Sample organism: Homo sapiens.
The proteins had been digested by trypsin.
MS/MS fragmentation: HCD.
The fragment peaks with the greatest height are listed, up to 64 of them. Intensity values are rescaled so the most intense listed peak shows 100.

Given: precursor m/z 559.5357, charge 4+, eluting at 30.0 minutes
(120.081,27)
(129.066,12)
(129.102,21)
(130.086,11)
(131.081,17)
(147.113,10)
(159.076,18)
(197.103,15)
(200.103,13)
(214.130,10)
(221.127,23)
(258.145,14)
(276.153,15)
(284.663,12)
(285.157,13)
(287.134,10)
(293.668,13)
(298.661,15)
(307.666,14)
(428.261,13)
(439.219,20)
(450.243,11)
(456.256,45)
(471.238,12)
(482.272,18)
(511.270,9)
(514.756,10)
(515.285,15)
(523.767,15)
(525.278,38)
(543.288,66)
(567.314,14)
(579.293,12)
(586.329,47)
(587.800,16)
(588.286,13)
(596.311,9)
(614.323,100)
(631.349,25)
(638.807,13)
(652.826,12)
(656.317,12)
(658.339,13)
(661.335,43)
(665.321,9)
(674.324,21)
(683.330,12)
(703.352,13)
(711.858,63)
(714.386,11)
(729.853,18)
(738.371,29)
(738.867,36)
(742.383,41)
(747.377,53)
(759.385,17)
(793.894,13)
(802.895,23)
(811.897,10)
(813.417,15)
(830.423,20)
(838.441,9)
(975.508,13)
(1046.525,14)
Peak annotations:
147.113: y1
276.153: y2
439.219: y3
567.314: y4
838.441: y6
975.508: y7
1046.525: y8
523.767: y8++
587.800: y9++
661.335: y10++
711.858: y11++
747.377: y12++
214.130: b2
456.256: b4
543.288: b5
614.323: b6
307.666: b6++
742.383: b7
813.417: b8
129.102: y1-H2O
130.086: y1-NH3
258.145: y2-H2O
665.321: y5-NH3
579.293: y9-NH3++
652.826: y10-NH3++
703.352: y11-NH3++
738.371: y12-H2O++
738.867: y12-NH3++
802.895: y13-NH3++
197.103: b2-NH3
525.278: b5-H2O
596.311: b6-H2O
298.661: b6-H2O++
428.261: a4
586.329: a6
714.386: a7
131.081: SA-CO internal
159.076: SA internal
200.103: AQ internal
287.134: SAQ internal
120.081: imm. F
Rank 1: GRLESAQATFQAHRDKYEK
Estimated confidence: very high
Alternative assignments: none close
Modified residues: none
Theoretical neutral mass: 2234.1192 Da
Error: -2.5 ppm
Intensity explained: 75%
Bond coverage: 15 of 18
From protein: Arfaptin-2 (ARFIP2, P53365)
Order taken from the database: G1-R2, L3-E4, R14-D15